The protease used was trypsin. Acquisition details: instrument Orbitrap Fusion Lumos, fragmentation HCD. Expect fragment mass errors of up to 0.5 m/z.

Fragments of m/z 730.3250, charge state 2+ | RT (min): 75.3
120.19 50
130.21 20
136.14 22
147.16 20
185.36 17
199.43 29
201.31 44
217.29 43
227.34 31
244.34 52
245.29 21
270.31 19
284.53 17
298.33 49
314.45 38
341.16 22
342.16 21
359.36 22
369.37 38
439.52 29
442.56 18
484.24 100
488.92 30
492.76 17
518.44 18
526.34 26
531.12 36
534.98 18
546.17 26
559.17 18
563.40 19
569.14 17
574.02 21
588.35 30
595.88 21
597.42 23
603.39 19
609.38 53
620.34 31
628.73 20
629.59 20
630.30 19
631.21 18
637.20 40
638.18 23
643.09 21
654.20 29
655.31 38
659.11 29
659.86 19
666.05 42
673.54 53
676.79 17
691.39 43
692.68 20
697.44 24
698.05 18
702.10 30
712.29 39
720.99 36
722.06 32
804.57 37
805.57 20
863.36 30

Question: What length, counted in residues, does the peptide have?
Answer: It has 13 residues.

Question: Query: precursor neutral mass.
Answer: Evaluating 2 × (m/z − 1.00728) gives 1458.635 Da.

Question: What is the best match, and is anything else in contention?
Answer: (pyro)-QWADIGFQGDDPK [confident, 99%]

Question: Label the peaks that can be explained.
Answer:
imm. F 120.19
y1-NH3 130.21
y1 147.16
y2 244.34
a2 270.31
b2 298.33
a3 341.16
y3 359.36
b3 369.37
b4 484.24
y9^2+ 488.92
y5 531.12
b5 597.42
b6 654.20
y8 863.36

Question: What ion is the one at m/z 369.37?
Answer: For m/z 369.37, the assignment is b3: the first 3 residues (QWA), charge 1+.

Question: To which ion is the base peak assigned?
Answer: At m/z 484.24: b4, corresponding to the first 4 residues (QWAD), charge 1+.

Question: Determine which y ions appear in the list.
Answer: y1, y2, y3, y5, y8 and y9.